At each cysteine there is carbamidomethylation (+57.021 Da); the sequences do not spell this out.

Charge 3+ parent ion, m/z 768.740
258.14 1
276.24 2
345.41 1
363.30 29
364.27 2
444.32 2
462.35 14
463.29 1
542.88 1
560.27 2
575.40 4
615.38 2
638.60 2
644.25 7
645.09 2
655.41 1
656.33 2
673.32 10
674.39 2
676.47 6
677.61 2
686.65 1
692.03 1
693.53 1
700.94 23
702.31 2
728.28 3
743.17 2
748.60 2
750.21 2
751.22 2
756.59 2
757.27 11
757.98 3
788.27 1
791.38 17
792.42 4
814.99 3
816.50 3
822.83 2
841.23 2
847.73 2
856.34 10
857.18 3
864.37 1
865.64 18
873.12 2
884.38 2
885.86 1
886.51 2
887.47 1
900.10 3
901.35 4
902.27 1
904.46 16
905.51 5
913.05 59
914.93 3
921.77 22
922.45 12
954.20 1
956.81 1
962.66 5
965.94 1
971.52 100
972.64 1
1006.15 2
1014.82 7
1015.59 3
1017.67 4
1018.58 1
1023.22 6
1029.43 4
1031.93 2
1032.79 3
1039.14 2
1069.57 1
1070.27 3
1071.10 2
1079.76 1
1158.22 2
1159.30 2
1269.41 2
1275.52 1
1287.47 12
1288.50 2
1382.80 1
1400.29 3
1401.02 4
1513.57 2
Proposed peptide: IQNGFIDLQEELIDTLVSEK (99%)
Calculated monoisotopic mass: 2303.1897 Da; Intensity explained: 78%; Bonds covered: 12 of 19
Peak annotations:
363.30: y3 +SEK
462.35: y4 +V
575.40: y5 +L
676.47: y6 +T
791.38: y7 +D
904.46: y8 +I
1017.67: y9 +L
702.31: y12++ +QEE
816.50: y14++ +DL
873.12: y15++ +I
1031.93: y18++ +NGF
673.32: b6
901.35: b8 +DL
1029.43: b9 +Q
1287.47: b11 +EE
644.25: b11++
700.94: b12++ +L
1513.57: b13 +I
757.27: b13++
814.99: b14++ +D
865.64: b15++ +T
921.77: b16++ +L
971.52: b17++ +V
886.51: y8-H2O
748.60: b13-H2O++
856.34: b15-H2O++
913.05: b16-H2O++
962.66: b17-H2O++
364.27: y3 iso1
463.29: y4 iso1
674.39: b6 iso1
677.61: y6 iso1
792.42: y7 iso1
887.47: y8-H2O iso1
902.27: b8 iso1
905.51: y8 iso1
1018.58: y9 iso1
1288.50: b11 iso1

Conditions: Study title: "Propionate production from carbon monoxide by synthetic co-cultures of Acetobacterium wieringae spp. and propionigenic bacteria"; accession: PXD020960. The study covers Acetobacterium wieringae and Anaerotignum neopropionicum DSM 3847. Proteolysis: trypsin. Spectra were acquired by CID fragmentation; the instrument was LTQ Orbitrap. Low-resolution MS/MS; allow 0.5 m/z on fragment masses.